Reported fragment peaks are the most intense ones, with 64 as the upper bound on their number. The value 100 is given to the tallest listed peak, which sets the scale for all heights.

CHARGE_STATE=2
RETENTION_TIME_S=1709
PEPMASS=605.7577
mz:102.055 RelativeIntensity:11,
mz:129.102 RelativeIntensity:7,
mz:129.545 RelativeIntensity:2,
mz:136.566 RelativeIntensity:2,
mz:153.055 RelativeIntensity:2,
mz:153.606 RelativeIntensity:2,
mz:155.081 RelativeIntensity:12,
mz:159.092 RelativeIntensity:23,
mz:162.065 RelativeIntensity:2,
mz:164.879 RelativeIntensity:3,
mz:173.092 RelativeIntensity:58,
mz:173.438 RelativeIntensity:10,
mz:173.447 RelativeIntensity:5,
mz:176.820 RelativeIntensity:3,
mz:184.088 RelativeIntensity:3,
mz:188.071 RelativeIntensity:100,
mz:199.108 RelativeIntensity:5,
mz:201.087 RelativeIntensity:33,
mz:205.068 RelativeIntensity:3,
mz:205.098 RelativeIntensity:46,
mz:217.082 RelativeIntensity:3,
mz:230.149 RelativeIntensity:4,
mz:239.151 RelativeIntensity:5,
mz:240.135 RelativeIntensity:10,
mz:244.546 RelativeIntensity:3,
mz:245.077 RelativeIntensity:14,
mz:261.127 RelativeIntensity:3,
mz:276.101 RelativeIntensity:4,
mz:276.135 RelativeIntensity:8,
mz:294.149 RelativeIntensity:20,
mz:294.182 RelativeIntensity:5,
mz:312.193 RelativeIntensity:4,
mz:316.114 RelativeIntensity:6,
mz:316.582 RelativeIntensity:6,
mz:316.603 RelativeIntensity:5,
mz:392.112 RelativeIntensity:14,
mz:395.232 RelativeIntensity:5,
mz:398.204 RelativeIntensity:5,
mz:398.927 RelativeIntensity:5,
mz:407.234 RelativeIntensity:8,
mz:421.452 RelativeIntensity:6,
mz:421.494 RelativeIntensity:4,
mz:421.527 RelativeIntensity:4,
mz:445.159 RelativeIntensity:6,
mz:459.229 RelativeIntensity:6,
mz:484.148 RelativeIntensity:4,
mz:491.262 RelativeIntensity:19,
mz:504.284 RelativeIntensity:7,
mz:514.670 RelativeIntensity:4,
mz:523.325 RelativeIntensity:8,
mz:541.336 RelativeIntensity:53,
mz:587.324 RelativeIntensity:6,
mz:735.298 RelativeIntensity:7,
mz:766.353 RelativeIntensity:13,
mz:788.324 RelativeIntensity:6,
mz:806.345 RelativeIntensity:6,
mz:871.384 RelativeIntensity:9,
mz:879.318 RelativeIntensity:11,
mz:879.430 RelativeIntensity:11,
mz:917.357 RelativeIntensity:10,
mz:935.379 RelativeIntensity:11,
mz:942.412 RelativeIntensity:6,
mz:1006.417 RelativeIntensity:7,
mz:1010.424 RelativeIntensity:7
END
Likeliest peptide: AEDEM[Oxidation]QKSAW
P(correct): 0.99
Mods: oxidation on M5 | Monoisotopic mass: 1209.4972 Da | Mass error: +3.0 ppm | Matched intensity: 39% | Cleavages seen: 6 of 9 | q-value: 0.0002 | Source protein: Exophilin-5 (EXPH5, Q8NEV8) | Measured neutral mass: 1209.501 Da | Residues whose order the peaks leave open: A1-E2, M5-Q6, K7-S8
Explained peaks: {"y_1": 205.098, "y_2": 276.135, "y_4": 491.262, "y_6": 766.353, "y_8": 1010.424, "b_2": 201.087, "b_3": 316.114, "b_4": 445.159, "b_8": 935.379, "b_9": 1006.417, "b_8-CH4SO": 871.384, "b_9-CH4SO": 942.412, "a_2": 173.092, "int(DEM[Oxidation])": 392.112, "immonium E": 102.055, "immonium W": 159.092}

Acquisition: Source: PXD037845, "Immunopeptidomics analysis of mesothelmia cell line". The sample originates from Homo sapiens. A protease was not used on the sample before the peptides were measured. Acquired on Orbitrap Fusion.